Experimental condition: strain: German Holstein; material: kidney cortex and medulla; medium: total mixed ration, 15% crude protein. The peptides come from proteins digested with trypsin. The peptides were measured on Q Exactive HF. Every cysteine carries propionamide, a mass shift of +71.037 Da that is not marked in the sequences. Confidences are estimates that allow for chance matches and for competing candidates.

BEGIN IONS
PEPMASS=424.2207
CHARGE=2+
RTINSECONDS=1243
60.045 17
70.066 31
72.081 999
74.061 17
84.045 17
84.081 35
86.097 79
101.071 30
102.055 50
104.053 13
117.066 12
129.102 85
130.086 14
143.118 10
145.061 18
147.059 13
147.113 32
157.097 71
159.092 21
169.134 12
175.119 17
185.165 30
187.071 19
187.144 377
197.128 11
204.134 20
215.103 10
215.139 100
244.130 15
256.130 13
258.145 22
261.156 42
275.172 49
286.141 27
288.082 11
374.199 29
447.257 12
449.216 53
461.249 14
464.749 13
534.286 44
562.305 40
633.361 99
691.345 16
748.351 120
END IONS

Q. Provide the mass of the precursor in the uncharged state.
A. It comes to 846.427 Da, via (m/z − 1.00728) × 2.

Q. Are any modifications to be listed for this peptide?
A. No, none to report.

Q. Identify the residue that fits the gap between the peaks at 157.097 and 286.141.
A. The gap is 129.044, which matches glutamate (E), residue mass 129.043.

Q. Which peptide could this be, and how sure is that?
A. VGELCAGK
Assignment confidence: high, 99%
Other candidates: none

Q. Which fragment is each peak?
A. 72.081 = Imm-V | 84.045 = Imm-E-H2O | 84.081 = Imm-K-NH3 | 86.097 = Imm-L/I | 102.055 = Imm-E | 129.102 = a2 | 130.086 = y1-NH3 | 147.113 = y1 | 157.097 = b2 | 187.071 = internal GE | 204.134 = y2 | 258.145 = a3 | 275.172 = y3 | 286.141 = b3 | 449.216 = y4 | 562.305 = y5 | 691.345 = y6

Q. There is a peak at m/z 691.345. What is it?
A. m/z 691.345 = y6; the last 6 residues (ELCAGK), charge 1+.

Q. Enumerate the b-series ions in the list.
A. b2 and b3.

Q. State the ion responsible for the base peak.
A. The ion observed at m/z 72.081 is Imm-V. It represents the immonium ion of valine.

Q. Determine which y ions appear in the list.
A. y1, y2, y3, y4, y5 and y6.